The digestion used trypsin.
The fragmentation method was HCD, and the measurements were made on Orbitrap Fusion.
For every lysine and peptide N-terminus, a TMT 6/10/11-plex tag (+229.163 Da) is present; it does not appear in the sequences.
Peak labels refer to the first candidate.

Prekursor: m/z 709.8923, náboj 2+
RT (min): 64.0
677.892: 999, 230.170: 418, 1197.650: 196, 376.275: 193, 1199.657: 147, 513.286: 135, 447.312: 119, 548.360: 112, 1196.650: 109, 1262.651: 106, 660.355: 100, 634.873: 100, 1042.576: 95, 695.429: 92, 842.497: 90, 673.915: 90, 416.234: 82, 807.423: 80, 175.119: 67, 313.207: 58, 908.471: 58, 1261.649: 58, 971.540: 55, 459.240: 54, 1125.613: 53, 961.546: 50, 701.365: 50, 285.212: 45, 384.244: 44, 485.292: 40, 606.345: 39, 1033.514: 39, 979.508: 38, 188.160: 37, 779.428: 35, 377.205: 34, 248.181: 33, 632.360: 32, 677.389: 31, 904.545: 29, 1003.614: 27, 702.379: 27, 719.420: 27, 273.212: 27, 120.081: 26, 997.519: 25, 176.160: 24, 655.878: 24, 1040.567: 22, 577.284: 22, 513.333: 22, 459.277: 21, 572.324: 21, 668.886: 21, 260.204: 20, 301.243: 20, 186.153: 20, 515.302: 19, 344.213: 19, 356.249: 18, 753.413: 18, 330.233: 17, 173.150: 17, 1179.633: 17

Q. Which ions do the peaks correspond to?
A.
376.275  y1 +K
447.312  y2 +A
548.360  y3 +T
695.429  y4 +F
842.497  y5 +F
971.540  y6 +E
1042.576  y7 +A
377.205  b1 +M[+15.9949]
577.284  b3 +AE
384.244  b2-CH4SO
513.286  b3-CH4SO
660.355  b4-CH4SO
807.423  b5-CH4SO
908.471  b6-CH4SO
979.508  b7-CH4SO
677.892  p-CH4SO++
120.081  Imm-F
230.170  intact tag

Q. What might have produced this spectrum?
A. M[+15.9949]AEFFTAK
Match probability: 99%
Next best: none close